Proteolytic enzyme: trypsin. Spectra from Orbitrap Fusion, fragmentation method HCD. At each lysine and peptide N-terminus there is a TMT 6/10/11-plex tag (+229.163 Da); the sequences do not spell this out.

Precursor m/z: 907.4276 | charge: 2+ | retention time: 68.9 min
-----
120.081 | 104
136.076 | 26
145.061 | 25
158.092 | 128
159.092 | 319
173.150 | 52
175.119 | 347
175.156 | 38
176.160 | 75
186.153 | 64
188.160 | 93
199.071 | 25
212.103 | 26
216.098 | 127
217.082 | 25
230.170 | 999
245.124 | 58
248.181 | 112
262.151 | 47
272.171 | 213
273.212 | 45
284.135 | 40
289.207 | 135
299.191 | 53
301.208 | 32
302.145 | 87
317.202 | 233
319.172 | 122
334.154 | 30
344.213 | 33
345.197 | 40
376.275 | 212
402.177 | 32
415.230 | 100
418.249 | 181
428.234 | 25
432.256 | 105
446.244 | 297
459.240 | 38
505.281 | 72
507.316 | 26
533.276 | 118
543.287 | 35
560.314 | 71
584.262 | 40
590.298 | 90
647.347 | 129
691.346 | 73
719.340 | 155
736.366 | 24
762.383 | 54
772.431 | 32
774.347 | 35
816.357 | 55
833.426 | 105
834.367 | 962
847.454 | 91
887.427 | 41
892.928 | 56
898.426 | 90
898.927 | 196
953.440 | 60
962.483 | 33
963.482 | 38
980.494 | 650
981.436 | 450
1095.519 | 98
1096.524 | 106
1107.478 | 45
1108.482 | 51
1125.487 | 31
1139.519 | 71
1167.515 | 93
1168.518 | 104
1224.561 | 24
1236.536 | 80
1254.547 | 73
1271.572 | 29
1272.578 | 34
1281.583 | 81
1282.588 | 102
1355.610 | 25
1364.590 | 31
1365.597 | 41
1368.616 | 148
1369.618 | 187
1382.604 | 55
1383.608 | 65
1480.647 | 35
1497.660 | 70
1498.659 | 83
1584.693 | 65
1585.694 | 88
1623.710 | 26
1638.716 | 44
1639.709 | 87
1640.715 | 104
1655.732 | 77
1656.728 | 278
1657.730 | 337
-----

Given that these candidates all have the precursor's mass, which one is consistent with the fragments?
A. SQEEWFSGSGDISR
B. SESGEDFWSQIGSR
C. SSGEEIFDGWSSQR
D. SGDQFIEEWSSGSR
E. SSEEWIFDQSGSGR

Choice B, SESGEDFWSQIGSR. Matched b and y fragment ions: 6 for A, 23 for B, 7 for C, 5 for D and 6 for E.

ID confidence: 99%
Peaks accounted for: 120.081 = immonium F, 145.061 = internal SG, 158.092 = y1-NH3, 159.092 = immonium W, 175.119 = y1, 199.071 = internal ES-H2O, 216.098 = internal SQ, 217.082 = internal ES, 230.170 = tag ion, 245.124 = y2-NH3, 262.151 = y2, 289.207 = a1, 302.145 = y3-NH3, 317.202 = b1, 319.172 = y3, 334.154 = internal FW, 402.177 = internal WSQ, 415.230 = y4-NH3, 418.249 = a2, 428.234 = b2-H2O, 432.256 = y4, 446.244 = b2, 505.281 = a3, 533.276 = b3, 543.287 = y5-NH3, 560.314 = y5, 590.298 = b4, 647.347 = y6, 691.346 = a5, 719.340 = b5, 816.357 = b6-H2O, 833.426 = y7, 834.367 = b6, 898.426 = parent-H2O++, 953.440 = a7, 962.483 = y8-H2O, 963.482 = y8-H2O iso1, 980.494 = y8, 981.436 = b7, 1095.519 = y9, 1096.524 = y9 iso1, 1139.519 = a8, 1167.515 = b8, 1168.518 = b8 iso1, 1224.561 = y10, 1236.536 = b9-H2O, 1254.547 = b9, 1281.583 = y11, 1282.588 = y11 iso1, 1364.590 = b10-H2O, 1365.597 = b10-H2O iso1, 1368.616 = y12, 1369.618 = y12 iso1, 1382.604 = b10, 1383.608 = b10 iso1, 1497.660 = y13, 1498.659 = y13 iso1